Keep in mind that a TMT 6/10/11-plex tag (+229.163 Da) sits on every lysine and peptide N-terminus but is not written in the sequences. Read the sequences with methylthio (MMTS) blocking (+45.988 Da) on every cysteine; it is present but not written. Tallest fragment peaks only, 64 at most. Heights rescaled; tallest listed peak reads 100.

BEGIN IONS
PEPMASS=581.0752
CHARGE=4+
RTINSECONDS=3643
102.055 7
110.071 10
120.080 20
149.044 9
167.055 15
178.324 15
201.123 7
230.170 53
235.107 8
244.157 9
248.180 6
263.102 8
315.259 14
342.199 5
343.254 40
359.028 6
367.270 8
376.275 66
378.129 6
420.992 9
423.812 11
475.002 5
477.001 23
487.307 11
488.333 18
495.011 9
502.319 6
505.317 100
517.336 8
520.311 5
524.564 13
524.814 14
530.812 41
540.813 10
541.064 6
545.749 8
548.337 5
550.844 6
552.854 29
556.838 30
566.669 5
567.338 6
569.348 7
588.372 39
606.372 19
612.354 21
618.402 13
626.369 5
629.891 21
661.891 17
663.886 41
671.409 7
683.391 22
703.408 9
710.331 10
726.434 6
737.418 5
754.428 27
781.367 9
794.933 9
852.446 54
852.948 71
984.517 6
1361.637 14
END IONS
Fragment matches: y(1) +K 376.275, y(2) +Q(+0.98) 505.317, y(3) +I 618.402, b(1) +I 343.254, b(3) +PE 569.348, b(4) +G 626.369, b(6)^2 +EK 556.838, b(7)^2 +V 606.372, b(8)^2 +D 663.886, b(9)^2 +F 737.418, b(10)^2 +D 794.933, b(11)^2 +D 852.446, y(2)-18 487.307, a(1) 315.259, int DFD 378.129, immonium E 102.055, immonium F 120.080, tag ion 230.170, b(11)^2 M+1 852.948
Best candidate: IPEGEKVDFDDIQ(+0.98)K
How sure: confident, 99%
Modifications: deamidation on Q13 | Share of listed intensity explained: 51% | Protein match: Troponin T, fast skeletal muscle (Tnnt3, Q9QZ47) | Organism: Mus musculus | Stretches of unproven order: P2-E3, E5-K6

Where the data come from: The sample originates from Mus musculus. Sample conditions: strain: C57BL/6J; material: quadriceps muscle; extract: TiO2 phosphopeptide enrichment (acetyl-lysine flow-through); sex: female; mixed groups: young, aged, aged + Corylin, pooled reference. Cleaved with trypsin. Tandem mass spectra were obtained on Orbitrap Fusion Lumos.